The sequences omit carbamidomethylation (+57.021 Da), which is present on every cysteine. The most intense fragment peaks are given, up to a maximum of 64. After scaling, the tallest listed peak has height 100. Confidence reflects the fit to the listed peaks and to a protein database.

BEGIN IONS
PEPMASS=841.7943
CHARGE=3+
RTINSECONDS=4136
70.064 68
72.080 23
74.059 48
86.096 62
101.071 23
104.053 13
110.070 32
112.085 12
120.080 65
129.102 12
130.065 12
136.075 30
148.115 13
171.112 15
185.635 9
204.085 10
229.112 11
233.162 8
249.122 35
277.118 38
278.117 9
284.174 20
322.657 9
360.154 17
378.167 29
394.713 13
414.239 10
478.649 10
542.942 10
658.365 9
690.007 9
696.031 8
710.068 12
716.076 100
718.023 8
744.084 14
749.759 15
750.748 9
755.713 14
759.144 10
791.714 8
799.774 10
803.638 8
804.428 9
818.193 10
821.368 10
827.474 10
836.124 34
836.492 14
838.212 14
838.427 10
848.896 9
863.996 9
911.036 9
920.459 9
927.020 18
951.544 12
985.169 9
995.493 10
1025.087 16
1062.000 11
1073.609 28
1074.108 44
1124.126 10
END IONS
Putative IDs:
#1 EFTPPVQAAYQK[Methyl]VVAGVANALAHK, 35%
Observed mass: 2522.361 Da
Peak labels: 70.06 [imm(P)], 72.08 [imm(V)], 74.06 [y1 2+], 86.10 [imm(L/I)], 101.07 [imm(Q)], 110.07 [imm(H)], 120.08 [imm(F)], 129.10 [y1-H2O], 136.08 [imm(Y)], 171.11 [int. VA], 249.12 [a2], 277.12 [b2], 284.17 [y2], 360.15 [b3-H2O], 378.17 [b3], 716.08 [y21 3+], 749.76 [y22 3+], 827.47 [y16 2+], 836.12 [parent-NH3 3+], 927.02 [y18 2+], 951.54 [y10], 1025.09 [y20 2+], 1073.61 [y21 2+], 1074.11 [y21 2+ iso1], 1124.13 [y22 2+]

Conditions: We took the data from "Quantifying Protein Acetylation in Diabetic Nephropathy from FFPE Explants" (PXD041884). Organism of origin: Homo sapiens. FFPE curls deparaffinized with heptane, proteins extracted with Qproteome FFPE kit plus sonication, urea tryptic digestion, Sep-Pak cleanup, acetyl-Lys immunoprecipitation; reversed-phase LC on Agilent 6550 Q-TOF, positive mode, data-dependent CID MS/MS for library, MS-only for quantitation. Conditions of this sample: material: kidney explant tissue (formalin-fixed paraffin-embedded); clinical group: diabetic kidney disease. For digestion, trypsin was used. Acquisition details: instrument 6550 iFunnel Q-TOF LC/MS, fragmentation CID.